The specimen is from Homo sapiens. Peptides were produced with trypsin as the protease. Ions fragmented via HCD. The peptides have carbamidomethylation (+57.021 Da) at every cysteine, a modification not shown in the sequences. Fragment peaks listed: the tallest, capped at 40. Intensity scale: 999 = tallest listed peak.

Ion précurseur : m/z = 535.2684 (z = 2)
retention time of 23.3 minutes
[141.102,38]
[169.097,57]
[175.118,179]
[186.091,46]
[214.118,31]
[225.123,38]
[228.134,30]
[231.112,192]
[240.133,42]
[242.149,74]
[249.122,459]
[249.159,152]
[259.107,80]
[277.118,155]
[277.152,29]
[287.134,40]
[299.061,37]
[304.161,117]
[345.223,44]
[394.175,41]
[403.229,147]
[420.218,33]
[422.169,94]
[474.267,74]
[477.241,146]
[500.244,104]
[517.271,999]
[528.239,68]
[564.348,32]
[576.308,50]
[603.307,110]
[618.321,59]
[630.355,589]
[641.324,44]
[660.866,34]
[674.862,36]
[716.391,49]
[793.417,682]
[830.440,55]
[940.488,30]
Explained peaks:
175.12: y1
214.12: int. NV
228.13: int. IN
249.12: a2
249.16: int. YI-CO
259.11: b2-H2O
277.12: b2
277.15: int. YI
287.13: y2-NH3
304.16: y2
403.23: y3
422.17: b3-H2O
500.24: y4-NH3
517.27: y4
630.36: y5
793.42: y6
940.49: y7
First choice: Q(deam)FYINVER, 99%
Modified residues: deamidation on Q1
Precursor error: -1.6 ppm
Residues the ladder does not order: none